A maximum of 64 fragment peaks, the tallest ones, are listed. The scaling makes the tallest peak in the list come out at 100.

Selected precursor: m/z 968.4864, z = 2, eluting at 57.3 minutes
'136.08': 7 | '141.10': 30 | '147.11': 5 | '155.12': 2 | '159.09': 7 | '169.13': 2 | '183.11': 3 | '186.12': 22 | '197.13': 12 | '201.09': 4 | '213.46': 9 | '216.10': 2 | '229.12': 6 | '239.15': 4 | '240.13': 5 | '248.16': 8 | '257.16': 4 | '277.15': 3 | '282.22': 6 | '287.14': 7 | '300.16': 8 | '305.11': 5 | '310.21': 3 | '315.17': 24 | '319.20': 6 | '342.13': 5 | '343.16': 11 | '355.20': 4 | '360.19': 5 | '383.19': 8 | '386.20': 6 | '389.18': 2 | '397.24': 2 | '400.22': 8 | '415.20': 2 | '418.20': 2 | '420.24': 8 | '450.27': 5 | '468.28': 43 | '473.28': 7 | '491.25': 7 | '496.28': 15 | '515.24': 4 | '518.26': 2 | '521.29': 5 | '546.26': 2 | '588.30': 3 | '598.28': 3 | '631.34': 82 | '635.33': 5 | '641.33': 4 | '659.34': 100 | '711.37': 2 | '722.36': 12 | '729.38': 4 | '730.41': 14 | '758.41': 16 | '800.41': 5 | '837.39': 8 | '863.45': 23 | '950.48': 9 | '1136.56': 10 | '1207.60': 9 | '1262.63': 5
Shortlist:
1. [Carbamidomethyl]-KAEETIAWLDSNTTATK, 80%
2. K[Carbamidomethyl]AEETIAWLDSNTTATK, 5%
The site of the modification is ambiguous.
Protein: Heat shock protein SSA2 (SSA2, P10592) | Protein positions: 568-584 | Taxon: Saccharomyces cerevisiae | Neutral mass: 1934.958 Da
Peak annotations (top candidate): 147.11 y1; 248.16 y2; 319.20 y3; 420.24 y4; 521.29 y5; 635.33 y6; 722.36 y7; 837.39 y8; 950.48 y9; 1136.56 y10; 1207.60 y11; 711.37 y13²⁺; 186.12 b1; 257.16 b2; 386.20 b3; 515.24 b4; 729.38 b6; 800.41 b7; 239.15 b2-H2O; 240.13 b2-NH3; 598.28 b5-H2O; 415.20 int(WLD); 159.09 imm(W)

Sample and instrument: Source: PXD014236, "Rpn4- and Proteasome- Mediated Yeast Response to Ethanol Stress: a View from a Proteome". Sample source (organism): Saccharomyces cerevisiae. Experimental condition: medium: YPD. Digestion of the proteins employed trypsin. Mass spectrometer used: Q Exactive HF.